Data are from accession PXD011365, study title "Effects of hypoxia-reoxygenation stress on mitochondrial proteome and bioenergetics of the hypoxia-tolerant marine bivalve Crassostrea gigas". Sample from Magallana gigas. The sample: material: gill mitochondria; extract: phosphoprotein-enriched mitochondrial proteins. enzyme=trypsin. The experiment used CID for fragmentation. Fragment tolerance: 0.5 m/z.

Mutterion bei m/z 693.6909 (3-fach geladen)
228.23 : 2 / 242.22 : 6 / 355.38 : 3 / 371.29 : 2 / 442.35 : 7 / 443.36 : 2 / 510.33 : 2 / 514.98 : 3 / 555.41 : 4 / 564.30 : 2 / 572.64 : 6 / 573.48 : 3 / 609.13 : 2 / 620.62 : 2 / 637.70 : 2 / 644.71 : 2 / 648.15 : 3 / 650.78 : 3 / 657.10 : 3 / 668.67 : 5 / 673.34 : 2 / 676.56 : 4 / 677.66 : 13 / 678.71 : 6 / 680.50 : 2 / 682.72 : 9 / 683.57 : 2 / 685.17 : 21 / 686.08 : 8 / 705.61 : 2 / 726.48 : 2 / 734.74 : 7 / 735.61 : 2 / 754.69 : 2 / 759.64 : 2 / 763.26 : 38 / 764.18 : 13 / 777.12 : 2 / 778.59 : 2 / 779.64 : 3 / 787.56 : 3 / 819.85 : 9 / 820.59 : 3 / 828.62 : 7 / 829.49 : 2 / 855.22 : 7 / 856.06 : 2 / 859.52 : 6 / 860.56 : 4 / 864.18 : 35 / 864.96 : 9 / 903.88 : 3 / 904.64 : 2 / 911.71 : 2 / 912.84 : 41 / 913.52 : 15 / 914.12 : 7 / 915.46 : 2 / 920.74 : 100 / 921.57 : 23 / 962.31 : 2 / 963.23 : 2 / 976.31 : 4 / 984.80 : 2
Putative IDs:
1. [Carbamidomethyl]-VVDALGNPIDGRGPVNTDGR (85%)
Precursor error: +0.2 ppm
Matched intensity: 24%
Order not shown by the fragments: V1-V2, G6-N7, P8-D10, G11-R20
Annotated peaks: 514.98 y10 2+; 677.66 y13 2+; 763.26 y15 2+; 819.85 y16 2+; 912.84 y18 2+; 371.29 b3; 442.35 b4; 555.41 b5; 726.48 b7; 443.36 b4 isotope